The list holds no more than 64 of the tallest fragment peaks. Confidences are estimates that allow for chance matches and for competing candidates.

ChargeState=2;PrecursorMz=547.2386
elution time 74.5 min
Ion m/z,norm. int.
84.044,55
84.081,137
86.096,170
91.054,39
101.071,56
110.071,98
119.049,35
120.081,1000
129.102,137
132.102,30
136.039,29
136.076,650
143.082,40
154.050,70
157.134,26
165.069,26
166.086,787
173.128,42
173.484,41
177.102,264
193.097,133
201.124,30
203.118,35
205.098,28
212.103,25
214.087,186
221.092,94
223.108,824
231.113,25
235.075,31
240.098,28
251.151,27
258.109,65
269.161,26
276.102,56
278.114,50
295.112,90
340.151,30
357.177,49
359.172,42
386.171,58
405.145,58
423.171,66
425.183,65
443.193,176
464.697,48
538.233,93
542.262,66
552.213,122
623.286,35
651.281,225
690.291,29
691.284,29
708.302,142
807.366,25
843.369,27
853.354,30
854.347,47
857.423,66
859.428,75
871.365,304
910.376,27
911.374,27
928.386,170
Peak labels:
84.044	E-H2O immonium
101.071	Q immonium
120.081	F immonium
136.076	Y immonium
166.086	y(1)+
193.097	int(GY-CO)
205.098	y(2)-H2O+
221.092	int(GY)
223.108	y(2)+
231.113	b(2)-CH4SO+
240.098	int(QE-H2O)
258.109	int(QE)
276.102	int(M[Oxidation]Q)
278.114	int(GYG)
295.112	b(2)+
357.177	int(QEV)
359.172	b(3)-CH4SO+
386.171	y(3)+
405.145	int(M[Oxidation]QE)
423.171	b(3)+
425.183	y(4)-H2O+
443.193	y(4)+
538.233	prec-H2O++
542.262	y(5)+
552.213	b(4)+
623.286	a(5)+
651.281	b(5)+
690.291	b(6)-H2O+
708.302	b(6)+
807.366	b(7)-CH4SO+
843.369	a(7)+
853.354	b(7)-H2O+
854.347	b(7)-NH3+
871.365	b(7)+
910.376	b(8)-H2O+
911.374	b(8)-H2O+ isotope
928.386	b(8)+
Call: FM[Oxidation]QEVGYGF, probability 0.99
PTMs: oxidation on M2
Calculated mass: 1092.4586 Da
Precursor mass error: +3.7 ppm
Cleavages seen: 7 of 8
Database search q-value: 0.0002
From protein: CCR4-NOT transcription complex subunit 1 (CNOT1, A5YKK6)
Location: 258-266
Neutral mass: 1092.463 Da
Order taken from the database: F1-M2

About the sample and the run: Taxon: Homo sapiens. The sample: run type: fraction series; strain: SK-N-MC expressing HLA-A*02:01; material: cells; health: Ewing sarcoma; treatment: interferon gamma; dose: 100 IU/mL; time: 24 h; extract: HLA class I peptides (bb7.2 immunoprecipitation); fraction: 4. Proteolytic digestion was not part of the sample preparation. Fragmentation by HCD; spectra measured on Orbitrap Fusion.